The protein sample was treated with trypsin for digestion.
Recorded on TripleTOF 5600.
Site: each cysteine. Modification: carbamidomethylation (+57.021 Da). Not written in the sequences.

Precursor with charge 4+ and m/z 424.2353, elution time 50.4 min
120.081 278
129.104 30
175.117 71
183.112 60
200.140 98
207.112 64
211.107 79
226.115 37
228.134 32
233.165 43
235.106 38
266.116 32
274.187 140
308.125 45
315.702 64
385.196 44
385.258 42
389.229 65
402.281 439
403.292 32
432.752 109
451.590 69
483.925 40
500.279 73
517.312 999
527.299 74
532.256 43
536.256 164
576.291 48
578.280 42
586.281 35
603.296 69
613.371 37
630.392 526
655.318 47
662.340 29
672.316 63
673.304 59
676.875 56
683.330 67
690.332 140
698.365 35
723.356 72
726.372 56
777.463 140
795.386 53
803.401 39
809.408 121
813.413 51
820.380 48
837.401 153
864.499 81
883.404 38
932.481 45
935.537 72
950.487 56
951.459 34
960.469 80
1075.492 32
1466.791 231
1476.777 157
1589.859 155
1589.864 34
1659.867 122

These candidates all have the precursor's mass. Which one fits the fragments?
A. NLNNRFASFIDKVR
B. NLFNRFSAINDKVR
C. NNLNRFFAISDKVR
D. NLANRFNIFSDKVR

The peptide is NLNNRFASFIDKVR (A).

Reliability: 0.99
Marked peaks:
y4	517.31
y5	630.39
y3	402.28
immonium F	120.08
y12	1466.79
y6	777.46
y2	274.19
y7++	432.75
a2	200.14
y7	864.50
b2-NH3	211.11
y13+++	527.30
y4-NH3	500.28
y8	935.54
y1	175.12
y11+++	451.59
y6++	389.23
y5++	315.70
y11++	676.88
b7-NH3	813.41
int. NNR	385.20
y3-NH3	385.26
y5-NH3	613.37
b2	228.13